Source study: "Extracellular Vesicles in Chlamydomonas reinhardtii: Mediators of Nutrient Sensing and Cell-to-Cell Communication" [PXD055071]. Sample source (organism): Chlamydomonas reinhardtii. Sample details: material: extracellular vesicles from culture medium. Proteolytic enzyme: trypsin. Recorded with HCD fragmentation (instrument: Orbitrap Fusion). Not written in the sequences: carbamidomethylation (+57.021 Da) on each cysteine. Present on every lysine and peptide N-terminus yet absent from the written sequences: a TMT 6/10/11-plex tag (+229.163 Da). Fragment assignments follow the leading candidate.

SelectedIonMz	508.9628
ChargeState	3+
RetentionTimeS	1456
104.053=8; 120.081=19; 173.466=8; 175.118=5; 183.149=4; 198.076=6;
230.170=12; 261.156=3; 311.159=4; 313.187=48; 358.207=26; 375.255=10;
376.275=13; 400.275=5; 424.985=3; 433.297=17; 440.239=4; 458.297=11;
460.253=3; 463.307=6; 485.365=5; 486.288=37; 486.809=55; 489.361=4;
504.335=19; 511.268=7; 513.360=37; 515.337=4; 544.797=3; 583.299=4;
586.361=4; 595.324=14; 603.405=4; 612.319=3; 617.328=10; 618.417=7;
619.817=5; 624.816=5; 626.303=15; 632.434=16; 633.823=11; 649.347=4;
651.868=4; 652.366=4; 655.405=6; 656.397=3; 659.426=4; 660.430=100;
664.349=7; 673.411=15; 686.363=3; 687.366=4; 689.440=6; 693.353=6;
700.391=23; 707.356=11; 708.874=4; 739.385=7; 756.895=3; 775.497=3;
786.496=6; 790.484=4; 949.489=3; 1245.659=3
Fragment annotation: 175.118: y1 | 230.170: whole tag | 440.239: y4 | 511.268: y5 | 515.337: b3 | 626.303: y6 | 655.405: b5-H2O | 673.411: b5 | 739.385: y7 | 786.496: b6
Rank 1: TLAASLLDAGAHR
Match confidence: 90%
Calculated mass: 1523.8623 Da
Error: +2.8 ppm
Share of listed intensity explained: 11%
Taxon: Chlamydomonas reinhardtii